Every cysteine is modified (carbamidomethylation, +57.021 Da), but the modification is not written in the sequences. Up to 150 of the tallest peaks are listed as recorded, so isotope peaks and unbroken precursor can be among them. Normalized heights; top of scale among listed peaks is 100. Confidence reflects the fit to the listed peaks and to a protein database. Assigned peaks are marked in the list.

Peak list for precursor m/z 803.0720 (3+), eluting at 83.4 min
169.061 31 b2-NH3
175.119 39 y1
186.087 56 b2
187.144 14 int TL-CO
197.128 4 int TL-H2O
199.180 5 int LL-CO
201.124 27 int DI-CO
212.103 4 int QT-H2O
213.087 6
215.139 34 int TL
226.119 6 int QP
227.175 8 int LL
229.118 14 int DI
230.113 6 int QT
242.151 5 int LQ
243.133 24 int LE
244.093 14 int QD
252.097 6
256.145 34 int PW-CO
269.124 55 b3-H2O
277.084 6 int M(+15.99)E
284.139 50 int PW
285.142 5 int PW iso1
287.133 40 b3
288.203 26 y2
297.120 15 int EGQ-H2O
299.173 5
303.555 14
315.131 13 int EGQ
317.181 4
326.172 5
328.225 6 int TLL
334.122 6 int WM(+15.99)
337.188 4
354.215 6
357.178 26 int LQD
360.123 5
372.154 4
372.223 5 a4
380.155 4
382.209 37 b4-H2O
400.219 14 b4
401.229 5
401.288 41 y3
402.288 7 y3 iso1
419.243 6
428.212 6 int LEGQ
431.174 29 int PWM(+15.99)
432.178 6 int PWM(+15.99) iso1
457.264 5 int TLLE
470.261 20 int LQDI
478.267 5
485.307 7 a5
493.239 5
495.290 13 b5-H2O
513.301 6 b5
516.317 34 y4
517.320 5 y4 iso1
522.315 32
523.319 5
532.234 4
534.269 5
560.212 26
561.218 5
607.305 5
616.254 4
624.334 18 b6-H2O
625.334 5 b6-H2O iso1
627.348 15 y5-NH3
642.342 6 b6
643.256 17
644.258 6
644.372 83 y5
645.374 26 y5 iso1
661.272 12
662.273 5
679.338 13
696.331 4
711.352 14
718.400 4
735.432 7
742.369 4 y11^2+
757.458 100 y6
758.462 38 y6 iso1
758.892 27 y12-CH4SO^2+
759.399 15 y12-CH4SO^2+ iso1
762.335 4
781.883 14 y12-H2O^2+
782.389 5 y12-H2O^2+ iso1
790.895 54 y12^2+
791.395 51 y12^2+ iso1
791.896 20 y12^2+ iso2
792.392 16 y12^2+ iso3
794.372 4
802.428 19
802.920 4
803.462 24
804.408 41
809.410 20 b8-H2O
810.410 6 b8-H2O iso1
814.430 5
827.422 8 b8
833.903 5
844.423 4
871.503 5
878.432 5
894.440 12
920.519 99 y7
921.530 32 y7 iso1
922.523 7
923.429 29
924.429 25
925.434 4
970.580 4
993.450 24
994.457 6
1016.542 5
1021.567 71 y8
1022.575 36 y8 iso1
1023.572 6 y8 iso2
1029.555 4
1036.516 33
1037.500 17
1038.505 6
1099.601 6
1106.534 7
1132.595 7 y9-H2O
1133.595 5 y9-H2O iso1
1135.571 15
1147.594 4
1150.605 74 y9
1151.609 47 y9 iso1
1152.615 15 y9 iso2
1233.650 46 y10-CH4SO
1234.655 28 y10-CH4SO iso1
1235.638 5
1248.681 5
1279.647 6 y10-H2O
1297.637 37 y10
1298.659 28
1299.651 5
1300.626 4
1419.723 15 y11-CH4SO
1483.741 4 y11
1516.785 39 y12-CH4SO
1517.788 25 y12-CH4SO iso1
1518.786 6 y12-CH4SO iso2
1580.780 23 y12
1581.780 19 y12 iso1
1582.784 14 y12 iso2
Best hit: GQTLLEGQPWM(+15.99)ETYLQDILR
Match probability: 0.99
Other possibilities: none close
Modifications: oxidation on M11; Explained intensity: 76%; Bond coverage: 17 of 19; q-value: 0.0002; Source protein: Collagen alpha-6(VI) chain (COL6A6, A6NMZ7); Neutral mass: 2406.194 Da; Order taken from the database: G1-Q2, G7-Q8

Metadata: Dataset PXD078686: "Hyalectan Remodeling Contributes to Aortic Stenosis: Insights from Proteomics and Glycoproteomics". Taxon: Homo sapiens. Sample conditions: material: aortic valve leaflet; extract: 4 M guanidine hydrochloride extract (core matrisome), deglycosylated. Enzyme used for proteolysis: trypsin. Mass spectrometer Q Exactive HF, fragmentation HCD.